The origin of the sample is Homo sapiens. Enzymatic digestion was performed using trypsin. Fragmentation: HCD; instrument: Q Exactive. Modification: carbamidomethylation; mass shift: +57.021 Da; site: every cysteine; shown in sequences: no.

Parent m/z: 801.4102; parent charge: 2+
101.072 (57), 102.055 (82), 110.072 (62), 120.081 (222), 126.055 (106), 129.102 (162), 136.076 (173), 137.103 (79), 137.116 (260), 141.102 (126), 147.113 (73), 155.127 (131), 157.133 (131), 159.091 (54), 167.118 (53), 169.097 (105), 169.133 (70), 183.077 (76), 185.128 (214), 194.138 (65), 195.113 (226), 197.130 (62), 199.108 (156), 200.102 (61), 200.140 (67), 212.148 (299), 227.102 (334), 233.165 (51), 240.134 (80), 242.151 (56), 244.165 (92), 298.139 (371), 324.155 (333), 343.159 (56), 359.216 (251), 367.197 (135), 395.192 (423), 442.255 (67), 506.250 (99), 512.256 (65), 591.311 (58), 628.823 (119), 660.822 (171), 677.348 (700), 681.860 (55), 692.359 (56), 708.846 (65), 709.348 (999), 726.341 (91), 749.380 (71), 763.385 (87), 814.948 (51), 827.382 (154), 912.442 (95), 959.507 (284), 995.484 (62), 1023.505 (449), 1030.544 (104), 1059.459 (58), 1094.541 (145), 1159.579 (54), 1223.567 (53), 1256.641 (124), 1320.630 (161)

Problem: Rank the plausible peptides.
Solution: IAPPEAPVTGYM(+15.99)FGK(+8.01)
How sure: 99%
Alternatives: none close

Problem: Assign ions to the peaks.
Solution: y1 at 155.127; y2 at 212.148; y3 at 359.216; y4 at 506.250; y6 at 726.341; y7 at 827.382; y9 at 1023.505; y9^2 at 512.256; y10 at 1094.541; y12 at 1320.630; y12^2 at 660.822; y13^2 at 709.348; b2 at 185.128; y1-H2O at 137.116; y2-H2O at 194.138; y4-CH4SO at 442.255; y7-CH4SO at 763.385; y9-CH4SO at 959.507; y10-CH4SO at 1030.544; y11-CH4SO at 1159.579; y12-CH4SO at 1256.641; y12-CH4SO^2 at 628.823; y13-CH4SO^2 at 677.348; b2-H2O at 167.118; a2 at 157.133; internal-PEA at 298.139; internal-PPE at 324.155; internal-APPE at 395.192; internal-PPEAPV at 591.311; imm(E) at 102.055; imm(F) at 120.081; imm(Y) at 136.076

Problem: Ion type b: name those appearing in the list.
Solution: b2.